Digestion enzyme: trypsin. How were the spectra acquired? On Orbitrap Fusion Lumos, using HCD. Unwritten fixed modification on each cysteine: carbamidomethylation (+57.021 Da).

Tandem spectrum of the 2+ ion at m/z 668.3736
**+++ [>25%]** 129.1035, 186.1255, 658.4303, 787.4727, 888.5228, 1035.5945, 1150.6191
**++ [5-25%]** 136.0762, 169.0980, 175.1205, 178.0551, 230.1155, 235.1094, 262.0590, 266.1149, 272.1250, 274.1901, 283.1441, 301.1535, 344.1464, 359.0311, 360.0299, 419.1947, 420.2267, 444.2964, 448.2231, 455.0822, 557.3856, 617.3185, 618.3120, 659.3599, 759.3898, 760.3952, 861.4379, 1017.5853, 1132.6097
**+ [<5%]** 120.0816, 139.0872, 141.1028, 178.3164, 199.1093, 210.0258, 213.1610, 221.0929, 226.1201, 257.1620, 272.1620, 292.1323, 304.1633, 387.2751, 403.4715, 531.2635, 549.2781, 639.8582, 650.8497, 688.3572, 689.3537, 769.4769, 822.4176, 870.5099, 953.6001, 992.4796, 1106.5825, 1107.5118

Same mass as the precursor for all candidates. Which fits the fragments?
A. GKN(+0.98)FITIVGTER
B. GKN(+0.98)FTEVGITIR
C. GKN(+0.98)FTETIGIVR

Which one? C, GKN(+0.98)FTETIGIVR.

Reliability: 0.99
Marked peaks: 1150.6191 = y10; 888.5228 = y8; 1035.5945 = y9; 787.4727 = y7; 658.4303 = y6; 186.1255 = b2; 301.1535 = b3; 175.1205 = y1; 444.2964 = y4; 274.1901 = y2; 557.3856 = y5; 283.1441 = b3-H2O; 169.0980 = b2-NH3; 420.2267 = a4; 1132.6097 = y10-H2O; 448.2231 = b4; 1017.5853 = y9-H2O; 257.1620 = y2-NH3; 120.0816 = immonium F; 639.8582 = y11(2+); 272.1620 = int. TIG; 387.2751 = y3; 531.2635 = b5-H2O; 870.5099 = y8-H2O; 213.1610 = int. IV